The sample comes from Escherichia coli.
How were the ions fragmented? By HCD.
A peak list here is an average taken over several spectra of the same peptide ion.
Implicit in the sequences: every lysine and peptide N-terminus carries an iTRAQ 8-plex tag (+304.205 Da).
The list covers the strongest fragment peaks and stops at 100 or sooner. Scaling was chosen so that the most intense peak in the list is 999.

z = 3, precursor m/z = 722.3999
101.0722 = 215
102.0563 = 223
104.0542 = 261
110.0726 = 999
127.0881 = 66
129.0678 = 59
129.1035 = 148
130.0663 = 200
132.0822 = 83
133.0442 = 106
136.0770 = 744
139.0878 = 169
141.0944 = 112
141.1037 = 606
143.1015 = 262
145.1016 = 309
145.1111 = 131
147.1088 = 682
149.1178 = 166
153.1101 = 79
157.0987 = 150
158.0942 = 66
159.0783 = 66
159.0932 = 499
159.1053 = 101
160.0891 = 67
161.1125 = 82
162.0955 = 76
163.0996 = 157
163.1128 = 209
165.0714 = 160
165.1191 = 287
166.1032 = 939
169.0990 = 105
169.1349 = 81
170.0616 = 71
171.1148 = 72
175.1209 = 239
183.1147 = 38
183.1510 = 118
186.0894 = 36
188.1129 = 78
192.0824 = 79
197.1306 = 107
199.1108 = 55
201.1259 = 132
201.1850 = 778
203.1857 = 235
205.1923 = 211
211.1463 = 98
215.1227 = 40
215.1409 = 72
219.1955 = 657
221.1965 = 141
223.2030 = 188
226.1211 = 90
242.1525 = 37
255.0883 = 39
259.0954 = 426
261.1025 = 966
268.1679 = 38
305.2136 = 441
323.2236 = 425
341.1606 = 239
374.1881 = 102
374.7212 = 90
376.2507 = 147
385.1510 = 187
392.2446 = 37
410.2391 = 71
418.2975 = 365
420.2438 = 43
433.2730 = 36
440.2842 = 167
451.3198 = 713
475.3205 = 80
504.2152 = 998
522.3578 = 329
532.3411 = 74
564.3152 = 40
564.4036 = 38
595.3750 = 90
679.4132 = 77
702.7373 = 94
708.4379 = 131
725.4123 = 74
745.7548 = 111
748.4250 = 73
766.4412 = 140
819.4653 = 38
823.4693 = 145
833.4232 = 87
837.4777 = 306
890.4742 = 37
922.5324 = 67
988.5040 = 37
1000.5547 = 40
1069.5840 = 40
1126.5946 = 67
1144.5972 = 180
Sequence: IGGFSAYSGVVDWAK, probability 0.99
Molecular formula: C87[13C]14H153N23[15N]2O27
Explained intensity: 22%
Cleavages seen: 12 of 14
Organism: Escherichia coli
Explained peaks:
136.0770  immonium Y
159.0932  immonium W
305.2136  tag ion
418.2975  b1
451.3198  y1
475.3205  b2
522.3578  y2
532.3411  b3
679.4132  b4
708.4379  y3
748.4250  b5-H2O
766.4412  b5
819.4653  b6-H2O
823.4693  y4
837.4777  b6
922.5324  y5
1126.5946  b9-H2O
1144.5972  b9